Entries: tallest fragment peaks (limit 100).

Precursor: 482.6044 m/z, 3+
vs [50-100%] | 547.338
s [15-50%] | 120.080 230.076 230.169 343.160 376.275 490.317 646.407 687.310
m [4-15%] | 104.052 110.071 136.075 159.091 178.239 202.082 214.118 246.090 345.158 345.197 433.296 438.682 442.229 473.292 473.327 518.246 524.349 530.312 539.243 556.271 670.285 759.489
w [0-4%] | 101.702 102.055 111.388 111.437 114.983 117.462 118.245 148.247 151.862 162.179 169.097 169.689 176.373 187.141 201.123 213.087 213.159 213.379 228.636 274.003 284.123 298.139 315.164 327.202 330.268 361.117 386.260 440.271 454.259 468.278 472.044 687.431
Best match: NDIVNMLVGNK[TMT6plex] (prob. 99%)
Mods: a TMT 6/10/11-plex tag on K11 | Formula: C59[13C]4H109N16[15N]O19S | Theoretical neutral mass: 1444.7911 Da | Mass error: +0.2 ppm | Intensity explained: 71% | Backbone bonds with an ion: 9 of 10 | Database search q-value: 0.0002 | Taxon: Felis catus | Residues whose order the peaks leave open: N1-D2
Matched peaks: [(376.275, "y1"), (490.317, "y2"), (547.338, "y3"), (646.407, "y4"), (759.489, "y5"), (230.076, "b2"), (343.160, "b3"), (442.229, "b4"), (556.271, "b5"), (687.310, "b6"), (473.292, "y2-NH3"), (530.312, "y3-NH3"), (539.243, "b5-NH3"), (670.285, "b6-NH3"), (202.082, "a2"), (315.164, "a3"), (213.159, "IV internal"), (214.118, "VN internal"), (246.090, "NM internal"), (327.202, "IVN internal"), (345.158, "VNM internal"), (104.052, "immonium M"), (230.169, "intact tag")]

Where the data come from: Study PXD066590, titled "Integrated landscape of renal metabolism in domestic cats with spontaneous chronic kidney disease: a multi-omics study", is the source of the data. The sample analysed here came from Felis catus. Protein digestion was performed with trypsin. What were the spectra measured on? Orbitrap Fusion Lumos.